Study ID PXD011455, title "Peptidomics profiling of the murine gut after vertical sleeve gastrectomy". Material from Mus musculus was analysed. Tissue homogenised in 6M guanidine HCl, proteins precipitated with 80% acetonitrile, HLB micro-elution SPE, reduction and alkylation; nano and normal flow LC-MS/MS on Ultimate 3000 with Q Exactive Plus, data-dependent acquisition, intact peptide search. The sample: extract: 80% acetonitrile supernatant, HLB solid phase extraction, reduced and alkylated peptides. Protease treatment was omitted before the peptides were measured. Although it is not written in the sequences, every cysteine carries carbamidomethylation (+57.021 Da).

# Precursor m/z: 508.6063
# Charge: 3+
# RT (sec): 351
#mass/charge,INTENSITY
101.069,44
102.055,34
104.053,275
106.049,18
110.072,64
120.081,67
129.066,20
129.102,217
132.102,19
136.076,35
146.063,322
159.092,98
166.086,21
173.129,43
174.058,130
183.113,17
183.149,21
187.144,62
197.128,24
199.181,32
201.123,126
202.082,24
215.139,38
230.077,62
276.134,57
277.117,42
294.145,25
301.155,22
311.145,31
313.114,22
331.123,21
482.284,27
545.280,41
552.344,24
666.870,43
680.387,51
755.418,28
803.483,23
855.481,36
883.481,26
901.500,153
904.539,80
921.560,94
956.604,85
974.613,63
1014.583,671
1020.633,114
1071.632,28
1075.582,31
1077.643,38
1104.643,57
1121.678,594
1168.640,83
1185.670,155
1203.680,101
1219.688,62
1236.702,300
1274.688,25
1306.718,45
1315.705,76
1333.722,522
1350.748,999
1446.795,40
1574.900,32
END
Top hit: [+42.0106]-MNDTVTIRTRKF [toss-up] or [+42.0106]-MNDTVTLRTRKF [toss-up]
Precursor neutral mass: 1522.797 Da
Interpreted peaks, taking the likeliest candidate:
- immonium M, 104.053
- immonium F, 120.081
- a1, 146.063
- y1, 166.086
- int TV-CO, 173.129
- b1, 174.058
- int TV-H2O, 183.113
- int TI-CO, 187.144
- int TI-H2O, 197.128
- int TV, 201.123
- int ND-CO, 202.082
- int TI, 215.139
- int ND, 230.077
- int NDT-H2O, 313.114
- int NDT, 331.123
- y9-H2O(2+), 552.344
- y11-H2O(2+), 666.870
- y6-NH3, 803.483
- y7-NH3, 904.539
- y7, 921.560
- y8, 1020.633
- y9-NH3, 1104.643
- y9, 1121.678
- y10-NH3, 1219.688
- y10, 1236.702
- y11-NH3, 1333.722
- y11, 1350.748